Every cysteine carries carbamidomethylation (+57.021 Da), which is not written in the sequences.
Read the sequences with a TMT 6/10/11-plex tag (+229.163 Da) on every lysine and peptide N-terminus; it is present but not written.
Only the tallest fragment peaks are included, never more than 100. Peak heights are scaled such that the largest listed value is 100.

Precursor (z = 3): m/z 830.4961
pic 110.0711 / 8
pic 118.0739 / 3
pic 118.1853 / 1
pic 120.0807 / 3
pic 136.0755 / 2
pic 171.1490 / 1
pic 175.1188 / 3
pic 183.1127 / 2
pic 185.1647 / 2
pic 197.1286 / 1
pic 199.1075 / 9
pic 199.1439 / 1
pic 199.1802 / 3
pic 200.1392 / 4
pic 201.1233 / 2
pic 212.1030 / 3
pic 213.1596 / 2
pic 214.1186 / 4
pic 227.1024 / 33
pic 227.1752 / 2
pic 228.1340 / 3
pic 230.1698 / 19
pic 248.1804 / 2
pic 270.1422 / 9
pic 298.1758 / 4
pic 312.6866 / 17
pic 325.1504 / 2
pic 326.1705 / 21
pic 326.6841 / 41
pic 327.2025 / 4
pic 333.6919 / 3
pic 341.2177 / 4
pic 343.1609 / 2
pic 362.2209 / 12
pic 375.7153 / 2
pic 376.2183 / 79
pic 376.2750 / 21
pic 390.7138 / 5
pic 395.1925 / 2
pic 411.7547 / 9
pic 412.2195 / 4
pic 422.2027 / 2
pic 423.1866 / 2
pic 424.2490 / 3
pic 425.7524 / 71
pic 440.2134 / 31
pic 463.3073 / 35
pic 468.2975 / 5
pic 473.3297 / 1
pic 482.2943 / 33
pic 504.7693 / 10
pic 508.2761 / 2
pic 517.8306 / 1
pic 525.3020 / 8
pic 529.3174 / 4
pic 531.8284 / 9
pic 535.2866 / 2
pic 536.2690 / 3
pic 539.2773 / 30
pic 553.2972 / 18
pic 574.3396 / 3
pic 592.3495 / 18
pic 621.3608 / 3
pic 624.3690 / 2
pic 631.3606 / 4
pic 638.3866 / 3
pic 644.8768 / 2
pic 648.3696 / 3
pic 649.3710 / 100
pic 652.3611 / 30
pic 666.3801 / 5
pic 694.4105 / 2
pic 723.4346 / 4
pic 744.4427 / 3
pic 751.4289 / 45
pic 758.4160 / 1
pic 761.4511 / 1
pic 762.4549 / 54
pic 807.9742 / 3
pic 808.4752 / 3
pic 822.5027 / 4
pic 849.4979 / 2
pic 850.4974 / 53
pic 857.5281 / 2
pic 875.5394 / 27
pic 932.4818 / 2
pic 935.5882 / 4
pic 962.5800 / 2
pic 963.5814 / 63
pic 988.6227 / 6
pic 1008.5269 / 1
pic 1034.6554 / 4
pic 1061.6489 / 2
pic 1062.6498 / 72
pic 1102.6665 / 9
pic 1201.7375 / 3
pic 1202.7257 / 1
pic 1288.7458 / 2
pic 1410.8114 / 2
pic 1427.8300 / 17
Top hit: GHDIVVLVPEVNLLLGESK
Confidence in the match: 0.99
Next best: nothing close
Modified residues: only the fixed ones
Precursor error: -0.2 ppm
Matched intensity: 88%
Cleavages seen: 16 of 18
Precursor neutral mass: 2488.466 Da
Order not fixed by the main ion series: G1-H2, P9-E10
Peaks accounted for:
110.0711	imm H
171.1490	VV-CO internal
185.1647	IV-CO internal
197.1286	VP internal
199.1075	PE-CO internal
199.1439	VV internal
199.1802	LL-CO internal
200.1392	NL-CO internal
213.1596	IV internal
214.1186	VN internal
227.1024	PE internal
227.1752	LL internal
228.1340	NL internal
230.1698	tag ion
270.1422	b3²⁺
325.1504	EVN-H2O internal
326.1705	VPE internal
326.6841	b4²⁺
327.2025	VNL internal
341.2177	NLL internal
343.1609	EVN internal
376.2183	b5²⁺
376.2750	y1
424.2490	b2
425.7524	b6²⁺
440.2134	PEVN internal
463.3073	y2
482.2943	b7²⁺
531.8284	b8²⁺
539.2773	b3
553.2972	PEVNL internal
574.3396	y3-H2O
592.3495	y3
624.3690	a4
631.3606	y4-H2O
644.8768	b10²⁺
649.3710	y4
652.3611	b4
666.3801	PEVNLL internal
694.4105	b11²⁺
723.4346	a5
744.4427	y5-H2O
751.4289	b5
762.4549	y5
807.9742	b13²⁺
808.4752	b13²⁺+i
822.5027	a6
850.4974	b6
857.5281	y6-H2O
875.5394	y6
935.5882	a7
963.5814	b7
988.6227	y7
1034.6554	a8
1062.6498	b8
1102.6665	y8
1201.7375	y9
1288.7458	b10
1410.8114	y11-NH3
1427.8300	y11

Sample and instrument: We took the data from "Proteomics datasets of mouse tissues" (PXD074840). Source organism: Mus musculus. Sample details: strain: C57BL/6N; sex: male and female mixed in TMT set. The sample was digested using trypsin. Instrument = Orbitrap Exploris 240; fragmentation = HCD.